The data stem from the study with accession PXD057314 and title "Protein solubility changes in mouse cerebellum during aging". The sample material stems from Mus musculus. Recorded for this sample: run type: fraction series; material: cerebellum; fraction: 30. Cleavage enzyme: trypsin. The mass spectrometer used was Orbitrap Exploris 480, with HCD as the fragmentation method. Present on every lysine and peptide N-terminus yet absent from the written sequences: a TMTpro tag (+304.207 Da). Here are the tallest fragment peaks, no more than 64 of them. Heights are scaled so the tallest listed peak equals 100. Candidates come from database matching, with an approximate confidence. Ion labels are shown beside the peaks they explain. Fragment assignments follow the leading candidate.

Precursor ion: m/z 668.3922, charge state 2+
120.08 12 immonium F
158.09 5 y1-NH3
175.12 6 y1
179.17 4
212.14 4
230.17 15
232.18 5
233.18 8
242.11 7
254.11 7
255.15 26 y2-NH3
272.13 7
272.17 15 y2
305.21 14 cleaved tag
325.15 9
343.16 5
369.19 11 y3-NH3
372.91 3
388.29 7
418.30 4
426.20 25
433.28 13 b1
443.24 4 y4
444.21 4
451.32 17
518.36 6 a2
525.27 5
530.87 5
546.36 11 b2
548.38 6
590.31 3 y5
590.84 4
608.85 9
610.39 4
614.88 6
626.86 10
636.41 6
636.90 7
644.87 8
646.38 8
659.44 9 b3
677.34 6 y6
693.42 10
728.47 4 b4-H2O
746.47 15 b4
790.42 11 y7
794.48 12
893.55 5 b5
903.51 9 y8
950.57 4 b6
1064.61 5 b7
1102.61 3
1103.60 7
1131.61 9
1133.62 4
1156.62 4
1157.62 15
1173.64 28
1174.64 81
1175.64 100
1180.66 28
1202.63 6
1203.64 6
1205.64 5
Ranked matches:
1) QLLSFGNPR (confidence 99%)
Modified residues: only the fixed ones | Calculated monoisotopic mass: 1334.7631 Da | Backbone bonds with an ion: 8 of 8 | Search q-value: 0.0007 | Source protein: Tyrosine-protein kinase Fyn (Fyn, P39688) | Protein's organism: Mus musculus | Observed mass: 1334.770 Da